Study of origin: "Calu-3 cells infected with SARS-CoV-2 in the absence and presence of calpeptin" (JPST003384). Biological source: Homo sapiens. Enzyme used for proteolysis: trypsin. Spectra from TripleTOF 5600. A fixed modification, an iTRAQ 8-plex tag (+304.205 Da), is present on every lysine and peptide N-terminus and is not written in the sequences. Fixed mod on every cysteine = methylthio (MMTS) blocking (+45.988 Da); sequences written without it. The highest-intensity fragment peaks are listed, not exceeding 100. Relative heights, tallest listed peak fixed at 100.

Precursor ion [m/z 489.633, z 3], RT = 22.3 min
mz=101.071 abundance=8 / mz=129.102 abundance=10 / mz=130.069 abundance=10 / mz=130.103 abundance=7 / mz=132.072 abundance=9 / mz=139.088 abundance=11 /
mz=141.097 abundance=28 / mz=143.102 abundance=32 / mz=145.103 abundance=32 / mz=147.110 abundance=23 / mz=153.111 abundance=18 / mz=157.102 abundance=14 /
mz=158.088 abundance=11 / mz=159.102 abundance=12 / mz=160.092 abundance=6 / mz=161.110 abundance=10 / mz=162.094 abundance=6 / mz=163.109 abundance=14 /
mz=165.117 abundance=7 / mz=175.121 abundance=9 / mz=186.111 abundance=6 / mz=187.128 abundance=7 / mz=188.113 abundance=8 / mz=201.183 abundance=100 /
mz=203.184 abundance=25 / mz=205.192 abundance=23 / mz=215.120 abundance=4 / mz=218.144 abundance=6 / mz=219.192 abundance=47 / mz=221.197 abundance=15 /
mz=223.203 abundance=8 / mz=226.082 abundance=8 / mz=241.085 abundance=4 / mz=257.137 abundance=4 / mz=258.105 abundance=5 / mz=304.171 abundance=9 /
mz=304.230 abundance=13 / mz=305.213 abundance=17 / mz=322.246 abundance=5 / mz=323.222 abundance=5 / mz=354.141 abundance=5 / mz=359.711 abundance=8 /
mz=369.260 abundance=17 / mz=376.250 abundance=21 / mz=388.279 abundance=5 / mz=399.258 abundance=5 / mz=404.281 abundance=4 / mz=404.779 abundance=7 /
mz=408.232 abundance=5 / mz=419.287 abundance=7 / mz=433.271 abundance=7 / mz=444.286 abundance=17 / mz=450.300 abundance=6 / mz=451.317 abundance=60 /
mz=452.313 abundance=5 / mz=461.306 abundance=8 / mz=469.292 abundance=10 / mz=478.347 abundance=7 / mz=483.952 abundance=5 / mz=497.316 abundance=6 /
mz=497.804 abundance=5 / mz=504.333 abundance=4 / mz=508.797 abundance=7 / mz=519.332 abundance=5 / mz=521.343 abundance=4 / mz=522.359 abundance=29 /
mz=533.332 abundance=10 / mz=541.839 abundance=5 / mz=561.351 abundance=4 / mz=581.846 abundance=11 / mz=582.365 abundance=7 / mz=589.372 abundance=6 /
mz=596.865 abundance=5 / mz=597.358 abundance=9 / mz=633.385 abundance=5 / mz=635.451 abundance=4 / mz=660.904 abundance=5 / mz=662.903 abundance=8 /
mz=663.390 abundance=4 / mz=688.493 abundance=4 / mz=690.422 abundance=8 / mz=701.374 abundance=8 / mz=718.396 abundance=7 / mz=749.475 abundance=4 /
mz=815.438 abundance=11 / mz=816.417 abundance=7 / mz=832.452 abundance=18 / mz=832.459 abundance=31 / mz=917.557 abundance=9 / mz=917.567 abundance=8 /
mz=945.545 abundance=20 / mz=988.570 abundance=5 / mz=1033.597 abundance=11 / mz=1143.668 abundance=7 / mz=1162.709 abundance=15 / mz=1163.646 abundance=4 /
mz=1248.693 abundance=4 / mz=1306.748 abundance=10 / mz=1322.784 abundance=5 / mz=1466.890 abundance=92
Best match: RQNEIAK, possible / RQENIAK, unlikely
The fragments do not clearly separate these candidates.
Peak identities (top candidate):
| m/z | ion |
|---|---|
| 101.07 | imm Q |
| 305.21 | cleaved tag |
| 451.32 | y1 |
| 461.31 | b1 |
| 483.95 | p-NH3³⁺ |
| 508.80 | b6²⁺ |
| 522.36 | y2 |
| 589.37 | b2 |
| 635.45 | y3 |
| 815.44 | b4-NH3 |
| 832.46 | b4 |
| 945.55 | b5 |
| 988.57 | y6-H2O |
| 1466.89 | p |